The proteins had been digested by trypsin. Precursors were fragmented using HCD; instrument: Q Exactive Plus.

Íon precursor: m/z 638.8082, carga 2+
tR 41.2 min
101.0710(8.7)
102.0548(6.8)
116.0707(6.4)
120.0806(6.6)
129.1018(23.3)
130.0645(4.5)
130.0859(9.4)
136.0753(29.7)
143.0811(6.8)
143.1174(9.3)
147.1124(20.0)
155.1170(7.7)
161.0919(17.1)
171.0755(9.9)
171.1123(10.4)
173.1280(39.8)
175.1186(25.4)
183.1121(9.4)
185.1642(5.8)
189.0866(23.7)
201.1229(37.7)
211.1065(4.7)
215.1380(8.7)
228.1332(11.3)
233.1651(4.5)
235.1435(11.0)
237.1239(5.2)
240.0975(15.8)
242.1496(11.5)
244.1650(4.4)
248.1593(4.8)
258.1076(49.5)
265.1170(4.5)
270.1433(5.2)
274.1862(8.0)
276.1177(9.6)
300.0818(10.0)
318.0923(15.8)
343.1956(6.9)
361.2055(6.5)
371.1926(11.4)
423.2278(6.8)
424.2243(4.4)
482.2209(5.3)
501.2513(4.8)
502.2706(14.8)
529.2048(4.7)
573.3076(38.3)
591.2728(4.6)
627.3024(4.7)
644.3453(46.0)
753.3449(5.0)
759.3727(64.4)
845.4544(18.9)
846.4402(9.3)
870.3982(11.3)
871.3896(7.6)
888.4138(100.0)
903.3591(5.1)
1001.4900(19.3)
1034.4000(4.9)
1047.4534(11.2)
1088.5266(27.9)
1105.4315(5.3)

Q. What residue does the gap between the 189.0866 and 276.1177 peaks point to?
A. Between the peaks lies a gap of 87.0311, matching serine (S), for which the residue mass is 87.0320.

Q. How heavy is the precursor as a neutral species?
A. Mass (neutral) 1275.602 Da, computed as (m/z − 1.00728) × 2.

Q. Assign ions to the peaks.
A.
- immonium E, 102.0548
- int. AA, 143.0811
- a2, 161.0919
- b2-H2O, 171.0755
- int. SI-CO, 173.1280
- y1, 175.1186
- int. SI-H2O, 183.1121
- b2, 189.0866
- int. SI, 201.1229
- b3-H2O, 258.1076
- y2, 274.1862
- b3, 276.1177
- b4-H2O, 371.1926
- y9++, 501.2513
- y4, 502.2706
- y5, 573.3076
- y6, 644.3453
- y7, 759.3727
- y8-H2O, 870.3982
- y8, 888.4138
- y9, 1001.4900
- y10, 1088.5266

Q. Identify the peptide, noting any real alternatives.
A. TSSIEDAANNVR (99%)

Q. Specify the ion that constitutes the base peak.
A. m/z 888.4138 is due to y8, that is, the last 8 residues (EDAANNVR), charge 1+.

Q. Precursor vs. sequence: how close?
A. The calculated m/z is 638.8100, so the error is -2.9 ppm.

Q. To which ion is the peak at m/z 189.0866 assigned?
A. m/z 189.0866 is due to b2, that is, the first 2 residues (TS), charge 1+.

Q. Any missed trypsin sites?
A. No, none.